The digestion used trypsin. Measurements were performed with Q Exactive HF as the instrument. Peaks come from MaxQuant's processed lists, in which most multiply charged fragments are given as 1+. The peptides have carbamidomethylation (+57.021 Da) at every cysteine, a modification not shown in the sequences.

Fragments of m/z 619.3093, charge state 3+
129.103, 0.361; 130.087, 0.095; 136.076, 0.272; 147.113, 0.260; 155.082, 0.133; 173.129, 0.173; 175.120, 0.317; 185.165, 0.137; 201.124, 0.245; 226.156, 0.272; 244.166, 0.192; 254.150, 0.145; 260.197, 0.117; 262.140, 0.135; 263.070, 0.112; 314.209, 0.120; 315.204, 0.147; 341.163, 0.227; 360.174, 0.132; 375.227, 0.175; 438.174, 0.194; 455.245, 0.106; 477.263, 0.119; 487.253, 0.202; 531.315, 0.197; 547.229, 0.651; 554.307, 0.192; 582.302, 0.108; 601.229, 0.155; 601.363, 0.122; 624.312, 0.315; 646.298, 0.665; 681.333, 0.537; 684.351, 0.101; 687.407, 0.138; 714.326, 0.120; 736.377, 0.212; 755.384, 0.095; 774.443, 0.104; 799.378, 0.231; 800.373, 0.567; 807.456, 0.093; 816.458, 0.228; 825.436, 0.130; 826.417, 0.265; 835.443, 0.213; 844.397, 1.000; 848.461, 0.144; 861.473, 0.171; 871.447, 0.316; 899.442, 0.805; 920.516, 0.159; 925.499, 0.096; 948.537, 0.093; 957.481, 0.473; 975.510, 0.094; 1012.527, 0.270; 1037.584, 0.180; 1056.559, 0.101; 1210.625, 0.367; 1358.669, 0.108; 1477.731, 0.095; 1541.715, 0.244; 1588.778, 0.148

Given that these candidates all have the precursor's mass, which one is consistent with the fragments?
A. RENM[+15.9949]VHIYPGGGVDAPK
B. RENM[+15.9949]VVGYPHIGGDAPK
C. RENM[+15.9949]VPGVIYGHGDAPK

C
In terms of matched b and y ions, the counts are 7 for A, 8 for B and 16 for C.

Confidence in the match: firm
Fragment annotation: y(1)-H2O 129.10, y(1)-NH3 130.09, imm. Y 136.08, y(1) 147.11, int PG 155.08, y(2)-H2O 226.16, y(2) 244.17, int VPG 254.15, y(3) 315.20, y(5) 487.25, b(4) 547.23, b(5)-CH4SO 582.30, y(6) 624.31, b(5) 646.30, y(7) 681.33, b(7)-CH4SO 736.38, b(7) 800.37, b(8)-CH4SO 835.44, y(8) 844.40, a(8) 871.45, b(8) 899.44, y(9) 957.48, b(9) 1012.53, y(10) 1056.56, y(12) 1210.63, b(14)-CH4SO 1477.73, b(14) 1541.72